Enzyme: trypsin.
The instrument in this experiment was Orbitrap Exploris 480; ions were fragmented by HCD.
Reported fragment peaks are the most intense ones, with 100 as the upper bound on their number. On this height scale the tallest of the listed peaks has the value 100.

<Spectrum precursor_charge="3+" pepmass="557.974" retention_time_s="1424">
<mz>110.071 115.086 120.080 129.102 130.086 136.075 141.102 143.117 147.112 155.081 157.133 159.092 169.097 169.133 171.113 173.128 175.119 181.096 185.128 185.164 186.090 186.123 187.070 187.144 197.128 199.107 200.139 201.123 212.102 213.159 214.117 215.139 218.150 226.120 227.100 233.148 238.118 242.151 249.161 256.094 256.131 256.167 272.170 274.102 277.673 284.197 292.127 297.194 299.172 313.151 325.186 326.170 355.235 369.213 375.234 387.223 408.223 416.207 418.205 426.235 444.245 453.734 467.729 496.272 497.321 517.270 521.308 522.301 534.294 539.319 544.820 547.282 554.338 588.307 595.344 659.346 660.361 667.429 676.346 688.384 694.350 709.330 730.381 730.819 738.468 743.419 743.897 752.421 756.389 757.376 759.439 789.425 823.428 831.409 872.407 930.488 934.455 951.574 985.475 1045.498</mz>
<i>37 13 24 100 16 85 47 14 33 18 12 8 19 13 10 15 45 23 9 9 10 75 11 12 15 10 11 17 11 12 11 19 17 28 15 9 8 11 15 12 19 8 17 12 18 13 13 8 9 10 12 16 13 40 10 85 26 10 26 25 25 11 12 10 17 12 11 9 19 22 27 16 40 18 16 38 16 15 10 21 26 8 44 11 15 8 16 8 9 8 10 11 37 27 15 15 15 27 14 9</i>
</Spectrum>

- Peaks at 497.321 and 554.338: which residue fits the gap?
  A gap of 57.017 fits glycine (G), residue mass 57.021.

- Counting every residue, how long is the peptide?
  A total of 16 residues.

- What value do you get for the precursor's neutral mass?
  The calculation (m/z − 1.00728) × 3 returns 1670.900 Da.

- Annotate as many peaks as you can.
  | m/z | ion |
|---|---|
| 141.102 | a2 |
| 175.119 | y1 |
| 554.338 | y5 |
| 110.071 | imm(H) |
| 951.574 | y10 |
| 544.820 | y11^2 |
| 688.384 | y13^2 |
| 534.294 | y15^3 |
| 169.097 | b2 |
| 588.307 | b12^2 |
| 277.673 | y5^2 |
| 497.321 | y4 |
| 272.170 | y2 |
| 595.344 | y12^2 |
| 743.897 | y14-NH3^2 |
| 667.429 | y6 |
| 249.161 | y4^2 |
| 934.455 | b9 |
| 738.468 | y7 |
| 284.197 | int(VAL) |
| 467.729 | b9^2 |
| 242.151 | int(ALG) |
| 214.117 | int(GGV) |
| 159.092 | imm(W) |
| 752.421 | y14^2 |
| 743.419 | y14-H2O^2 |

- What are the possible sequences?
  APQWTHGGVALGPKPR
Confidence in the match: 99%